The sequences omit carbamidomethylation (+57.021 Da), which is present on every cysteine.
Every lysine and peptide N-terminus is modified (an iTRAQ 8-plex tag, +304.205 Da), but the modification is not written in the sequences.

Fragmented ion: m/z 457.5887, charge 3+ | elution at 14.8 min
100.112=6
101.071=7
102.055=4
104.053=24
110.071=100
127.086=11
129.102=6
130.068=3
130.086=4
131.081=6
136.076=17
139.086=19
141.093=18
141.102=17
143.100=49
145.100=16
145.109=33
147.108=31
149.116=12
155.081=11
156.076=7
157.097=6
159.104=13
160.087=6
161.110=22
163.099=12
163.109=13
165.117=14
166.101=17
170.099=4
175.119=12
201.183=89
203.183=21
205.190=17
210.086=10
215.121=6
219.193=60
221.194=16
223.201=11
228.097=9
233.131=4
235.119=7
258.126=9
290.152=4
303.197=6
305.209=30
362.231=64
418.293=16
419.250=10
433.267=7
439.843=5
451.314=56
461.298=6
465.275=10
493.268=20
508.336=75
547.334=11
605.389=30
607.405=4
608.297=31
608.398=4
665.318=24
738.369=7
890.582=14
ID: GMDGTPGK
Reliability: 99%
Precursor mass error: -3.1 ppm | Backbone bonds with an ion: 7 of 7 | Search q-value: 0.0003 | Organism: Drosophila melanogaster | Observed mass: 1369.744 Da | Order not shown by the fragments: none
Ions assigned: 508.336 (y2+), 362.231 (b1+), 451.314 (y1+), 608.297 (b3+), 605.389 (y3+), 305.209 (cleaved tag), 104.053 (imm(M)), 665.318 (b4+), 493.268 (b2+), 465.275 (a2+), 303.197 (y3++)

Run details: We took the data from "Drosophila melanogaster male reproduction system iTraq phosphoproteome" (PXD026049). Derived from Drosophila melanogaster. Experimental condition: material: male reproductive system (testis, accessory gland, ejaculatory duct, ejaculatory bulb); extract: TiO2 phosphopeptide enrichment; mixed conditions: Wolbachia wMel-infected and uninfected males, 3 replicates each. The peptides result from digestion with trypsin. Which instrument and fragmentation? Q Exactive HF and HCD.